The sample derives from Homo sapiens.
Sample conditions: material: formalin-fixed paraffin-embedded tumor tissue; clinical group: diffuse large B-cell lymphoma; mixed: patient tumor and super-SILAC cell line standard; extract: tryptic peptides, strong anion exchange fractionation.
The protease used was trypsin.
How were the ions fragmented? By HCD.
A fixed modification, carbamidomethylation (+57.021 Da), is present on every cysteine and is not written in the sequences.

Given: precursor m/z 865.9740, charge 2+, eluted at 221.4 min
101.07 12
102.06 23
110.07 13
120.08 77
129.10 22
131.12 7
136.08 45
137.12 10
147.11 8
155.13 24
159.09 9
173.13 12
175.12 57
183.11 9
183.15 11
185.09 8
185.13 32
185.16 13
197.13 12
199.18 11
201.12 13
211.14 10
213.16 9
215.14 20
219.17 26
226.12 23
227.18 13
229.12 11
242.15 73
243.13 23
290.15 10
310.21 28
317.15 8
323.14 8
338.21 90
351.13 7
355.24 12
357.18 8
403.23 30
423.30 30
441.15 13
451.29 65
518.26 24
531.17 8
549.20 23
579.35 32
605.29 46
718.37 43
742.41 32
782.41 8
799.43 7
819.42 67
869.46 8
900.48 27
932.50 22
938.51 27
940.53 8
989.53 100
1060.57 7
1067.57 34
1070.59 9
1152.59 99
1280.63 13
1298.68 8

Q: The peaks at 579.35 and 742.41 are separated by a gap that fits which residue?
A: Observed 163.06, residue mass 163.06, matched to tyrosine (Y).

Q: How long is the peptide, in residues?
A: 15 residues in total.

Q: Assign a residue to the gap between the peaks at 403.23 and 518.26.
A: Gap of 115.03 observed, consistent with residue mass 115.03 for aspartate (D).

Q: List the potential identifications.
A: [-17.0265]-QLILQYGLTLSDLDR, 99%

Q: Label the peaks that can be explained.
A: imm. Q = 101.07, imm. Y = 136.08, int(LS-CO) = 173.13, y1 = 175.12, int(LS-H2O) = 183.11, a2 = 197.13, int(LI-CO) = 199.18, int(LS) = 201.12, int(LT) = 215.14, int(LI) = 227.18, int(DL) = 229.12, int(LQ) = 242.15, y2 = 290.15, a3 = 310.21, b3 = 338.21, int(ILQ) = 355.24, y3 = 403.23, a4 = 423.30, b4 = 451.29, y4 = 518.26, b5 = 579.35, y5 = 605.29, y6 = 718.37, b6 = 742.41, b7-NH3 = 782.41, b7 = 799.43, y7 = 819.42, y8 = 932.50, y9 = 989.53, y10 = 1152.59

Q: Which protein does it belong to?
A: Ribose-5-phosphate isomerase (RPIA, P49247), residues 137 to 151.